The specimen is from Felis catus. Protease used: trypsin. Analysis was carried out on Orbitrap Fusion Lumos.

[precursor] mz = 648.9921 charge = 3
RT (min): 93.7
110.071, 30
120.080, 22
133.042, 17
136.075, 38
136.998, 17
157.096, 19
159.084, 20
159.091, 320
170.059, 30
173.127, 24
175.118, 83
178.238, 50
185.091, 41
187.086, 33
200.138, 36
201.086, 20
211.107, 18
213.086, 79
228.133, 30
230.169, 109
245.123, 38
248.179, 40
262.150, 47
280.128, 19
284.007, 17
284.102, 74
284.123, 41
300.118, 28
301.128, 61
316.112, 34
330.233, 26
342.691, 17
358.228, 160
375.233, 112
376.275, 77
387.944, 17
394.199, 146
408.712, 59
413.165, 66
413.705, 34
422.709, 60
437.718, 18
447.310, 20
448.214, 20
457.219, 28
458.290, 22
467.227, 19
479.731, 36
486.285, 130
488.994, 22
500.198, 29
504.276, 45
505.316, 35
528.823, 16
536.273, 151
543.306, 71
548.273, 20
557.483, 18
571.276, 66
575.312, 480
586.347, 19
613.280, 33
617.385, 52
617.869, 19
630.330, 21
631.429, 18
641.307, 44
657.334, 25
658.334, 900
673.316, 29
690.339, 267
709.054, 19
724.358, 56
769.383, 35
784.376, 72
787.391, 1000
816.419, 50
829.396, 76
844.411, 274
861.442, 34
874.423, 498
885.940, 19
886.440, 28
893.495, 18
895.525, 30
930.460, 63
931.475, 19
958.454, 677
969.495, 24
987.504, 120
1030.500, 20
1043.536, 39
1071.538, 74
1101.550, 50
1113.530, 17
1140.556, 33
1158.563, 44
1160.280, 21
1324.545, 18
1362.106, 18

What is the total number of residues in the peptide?
A total of 15 residues.

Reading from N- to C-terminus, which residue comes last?
R, arginine.

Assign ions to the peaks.
175.118	y1 +R
262.150	y2 +S
375.233	y3 +I
504.276	y4 +E
575.312	y5 +A
690.339	y6 +D
787.391	y7 +P
394.199	y7^2+
874.423	y8 +S
437.718	y8^2+
987.504	y9 +L
1101.550	y10 +N
358.228	b1 +(tmt)-Q
486.285	b2 +Q
543.306	b3 +G
658.334	b4 +D
844.411	b5 +W
958.454	b6 +N
1071.538	b7 +L
1158.563	b8 +S
245.123	y2-NH3
673.316	y6-NH3
769.383	y7-H2O
969.495	y9-H2O
641.307	b4-NH3
1140.556	b8-H2O
330.233	a1
458.290	a2
816.419	a5
930.460	a6
1043.536	a7
157.096	internal SP-CO
185.091	internal SP
200.138	internal NL-CO
201.086	internal AE
213.086	internal PD
228.133	internal NL
284.123	internal PDA
300.118	internal SPD
301.128	internal WN
316.112	internal DAE
413.165	internal PDAE
613.280	internal PDAEIS
159.091	immonium W
230.169	whole tag

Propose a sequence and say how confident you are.
#1 (tmt)-QQGDWNLSPDAEISR - confident, 99%

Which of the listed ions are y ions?
y1, y2, y3, y4, y5, y6, y7, y8, y9 and y10.